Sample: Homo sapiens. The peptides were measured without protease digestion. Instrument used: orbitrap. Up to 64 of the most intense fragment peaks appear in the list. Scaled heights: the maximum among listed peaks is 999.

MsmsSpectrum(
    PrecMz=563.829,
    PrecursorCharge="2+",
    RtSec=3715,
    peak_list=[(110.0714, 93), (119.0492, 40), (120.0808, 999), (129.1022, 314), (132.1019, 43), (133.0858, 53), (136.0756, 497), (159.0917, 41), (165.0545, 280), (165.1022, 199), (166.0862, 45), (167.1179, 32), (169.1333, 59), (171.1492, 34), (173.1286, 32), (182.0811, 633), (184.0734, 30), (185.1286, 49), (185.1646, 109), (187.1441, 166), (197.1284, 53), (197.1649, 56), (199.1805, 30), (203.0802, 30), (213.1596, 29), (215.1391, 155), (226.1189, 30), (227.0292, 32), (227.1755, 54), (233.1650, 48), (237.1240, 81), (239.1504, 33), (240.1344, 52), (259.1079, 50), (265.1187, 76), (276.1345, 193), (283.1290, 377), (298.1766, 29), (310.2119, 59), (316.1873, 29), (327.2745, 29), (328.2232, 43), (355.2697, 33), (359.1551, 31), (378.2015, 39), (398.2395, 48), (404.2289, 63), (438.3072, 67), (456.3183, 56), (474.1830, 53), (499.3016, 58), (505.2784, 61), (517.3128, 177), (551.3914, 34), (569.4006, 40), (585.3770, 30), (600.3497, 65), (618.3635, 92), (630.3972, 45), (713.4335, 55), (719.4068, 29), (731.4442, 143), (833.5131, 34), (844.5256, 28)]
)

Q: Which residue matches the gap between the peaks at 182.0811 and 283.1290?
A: Delta = 101.0479; match: threonine (T) (residue mass 101.0477).

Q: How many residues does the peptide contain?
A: It contains 9 residues.

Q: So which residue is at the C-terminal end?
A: Residue: tyrosine (Y).

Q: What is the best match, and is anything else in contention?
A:
1) FQKILTLTY (secure, 99%)

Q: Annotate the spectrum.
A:
ion	m/z
Imm-F	120.0808
y1+	182.0811
Imm-Y	136.0756
y2+	283.1290
b2+	276.1345
b4+	517.3128
internal LT-CO	187.1441
internal LT	215.1391
b6+	731.4442
y2-H2O+	265.1187
b3+	404.2289
internal ILT-H2O	310.2119
b4-H2O+	499.3016
internal KILT	456.3183
b6-H2O+	713.4335
internal IL	227.1755
internal LT-H2O	197.1284
b2-NH3+	259.1079
b5+	630.3972
internal ILT	328.2232
y3-H2O+	378.2015
y7-H2O+	833.5131
internal KIL	355.2697
internal IL-CO	199.1805
internal TLT	316.1873
internal TLT-H2O	298.1766
b7+	844.5256

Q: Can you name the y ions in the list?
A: y1 and y2.

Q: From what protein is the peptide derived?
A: Signal recognition particle receptor subunit alpha (SRPRA, P08240), residues 70 to 78.

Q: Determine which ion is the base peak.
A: m/z 120.0808 = Imm-F; the immonium ion of phenylalanine.

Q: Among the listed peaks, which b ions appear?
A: b2, b3, b4, b5, b6 and b7.